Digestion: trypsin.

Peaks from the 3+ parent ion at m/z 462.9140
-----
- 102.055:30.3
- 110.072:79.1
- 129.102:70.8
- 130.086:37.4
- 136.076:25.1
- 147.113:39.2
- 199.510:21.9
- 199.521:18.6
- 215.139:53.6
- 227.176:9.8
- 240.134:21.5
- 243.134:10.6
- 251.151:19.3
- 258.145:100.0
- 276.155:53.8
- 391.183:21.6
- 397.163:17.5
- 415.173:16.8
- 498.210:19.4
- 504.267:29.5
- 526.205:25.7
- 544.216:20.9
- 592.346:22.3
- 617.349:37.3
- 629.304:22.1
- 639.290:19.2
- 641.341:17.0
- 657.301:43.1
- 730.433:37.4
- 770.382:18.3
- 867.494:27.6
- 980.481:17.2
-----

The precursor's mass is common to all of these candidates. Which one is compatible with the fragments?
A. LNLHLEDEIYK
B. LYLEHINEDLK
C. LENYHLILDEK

Final answer: C, LENYHLILDEK.

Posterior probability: 0.99
Matched peaks:
258.145  y2-H2O
110.072  imm. H
129.102  y1-H2O
276.155  y2
215.139  a2
657.301  b5
147.113  y1
130.086  y1-NH3
730.433  y6
617.349  y5
102.055  imm. E
504.267  y4
867.494  y7
136.076  imm. Y
629.304  a5
391.183  y3
544.216  ENYH internal
251.151  HL internal
639.290  b5-H2O
770.382  b6
415.173  NYH internal
243.134  b2
227.176  LI internal